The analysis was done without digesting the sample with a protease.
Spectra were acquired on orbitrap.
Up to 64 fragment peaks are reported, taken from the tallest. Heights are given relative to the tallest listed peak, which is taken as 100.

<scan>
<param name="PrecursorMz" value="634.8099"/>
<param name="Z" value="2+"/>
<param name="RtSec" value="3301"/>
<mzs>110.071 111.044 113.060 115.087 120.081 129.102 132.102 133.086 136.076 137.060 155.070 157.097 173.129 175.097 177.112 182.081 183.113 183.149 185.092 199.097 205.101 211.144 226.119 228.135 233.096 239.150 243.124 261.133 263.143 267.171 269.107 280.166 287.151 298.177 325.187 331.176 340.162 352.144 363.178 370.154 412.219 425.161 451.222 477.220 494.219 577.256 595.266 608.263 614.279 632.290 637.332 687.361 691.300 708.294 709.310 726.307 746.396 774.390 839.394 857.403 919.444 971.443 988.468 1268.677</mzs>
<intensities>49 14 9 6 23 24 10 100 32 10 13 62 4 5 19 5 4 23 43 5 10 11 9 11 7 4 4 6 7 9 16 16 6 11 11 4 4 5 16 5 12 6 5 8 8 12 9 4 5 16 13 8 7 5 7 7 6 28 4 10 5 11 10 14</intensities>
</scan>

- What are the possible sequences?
  SPINPQHMTML
Probability correct: 0.99

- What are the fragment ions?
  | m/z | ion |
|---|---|
| 110.07 | immonium H |
| 132.10 | y1 |
| 157.10 | a2 |
| 185.09 | b2 |
| 263.14 | y2 |
| 280.17 | b3-H2O |
| 298.18 | b3 |
| 325.19 | internal-PIN |
| 340.16 | internal-NPQ |
| 352.14 | internal-HMT-H2O |
| 363.18 | internal-PQH |
| 370.15 | internal-HMT |
| 412.22 | b4 |
| 477.22 | y4-H2O |
| 494.22 | internal-PQHM |
| 595.27 | internal-PQHMT |
| 614.28 | y5-H2O |
| 632.29 | y5 |
| 637.33 | b6 |
| 687.36 | internal-PINPQH |
| 726.31 | internal-PQHMTM |
| 746.40 | a7 |
| 774.39 | b7 |
| 839.39 | y7-H2O |
| 857.40 | y7 |
| 971.44 | y8 |
| 988.47 | b9-H2O |

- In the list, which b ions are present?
  b2, b3, b4, b6 and b7.

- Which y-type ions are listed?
  y1, y2, y5, y7 and y8.

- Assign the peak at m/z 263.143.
  Ion y2 is the peak at m/z 263.143: the last 2 residues (ML), charge 1+.